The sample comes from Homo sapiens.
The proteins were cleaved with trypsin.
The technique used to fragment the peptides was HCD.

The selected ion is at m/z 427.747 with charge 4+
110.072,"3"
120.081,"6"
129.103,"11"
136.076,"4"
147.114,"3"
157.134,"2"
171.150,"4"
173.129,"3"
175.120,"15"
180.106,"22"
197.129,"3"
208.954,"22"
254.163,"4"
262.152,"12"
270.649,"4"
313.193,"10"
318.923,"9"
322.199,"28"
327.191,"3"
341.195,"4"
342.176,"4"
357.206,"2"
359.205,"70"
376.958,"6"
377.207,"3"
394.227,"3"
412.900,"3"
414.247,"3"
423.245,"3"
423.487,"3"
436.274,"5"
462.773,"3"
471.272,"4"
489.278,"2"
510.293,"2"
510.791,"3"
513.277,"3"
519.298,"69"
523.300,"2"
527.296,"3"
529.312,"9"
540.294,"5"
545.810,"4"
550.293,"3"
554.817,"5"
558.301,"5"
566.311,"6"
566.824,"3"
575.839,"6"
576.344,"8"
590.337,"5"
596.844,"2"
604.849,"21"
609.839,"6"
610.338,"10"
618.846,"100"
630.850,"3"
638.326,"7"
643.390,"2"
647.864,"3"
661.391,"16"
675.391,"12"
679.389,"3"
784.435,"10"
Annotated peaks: y1 at 175.120 | y3++ at 180.106 | int(PR) at 254.163 | y2 at 262.152 | b5-H2O++ at 270.649 | b6-H2O++ at 327.191 | y3-H2O at 341.195 | y3-NH3 at 342.176 | y3 at 359.205 | b12+++ at 412.900 | b3 at 414.247 | precursor-H2O++++ at 423.245 | precursor-NH3++++ at 423.487 | b8++ at 462.773 | b4 at 471.272 | y10-H2O++ at 510.293 | y10++ at 519.298 | y5 at 529.312 | b5-H2O at 540.294 | b10-H2O++ at 545.810 | b10++ at 554.817 | b5 at 558.301 | int(PRPSAG) at 566.311 | y11++ at 575.839 | y11++ M+1 at 576.344 | b11++ at 590.337 | b12-H2O++ at 609.839 | b12-NH3++ at 610.338 | b12++ at 618.846 | y13++ at 647.864 | b13++ at 675.391 | y8 at 784.435
ID: RKEGSLPRPSAGLPSR [almost certain, 99%]
Formula: C72H126N26O22
Theoretical neutral mass: 1706.9540 Da
Intensity explained: 68%
Bonds covered: 11 of 15
Protein: Apoptosis-stimulating of p53 protein 1 (PPP1R13B, Q96KQ4)
Protein positions: 482-497
Organism: Homo sapiens
Residues whose order the peaks leave open: R1-E3, P7-R8, P9-S10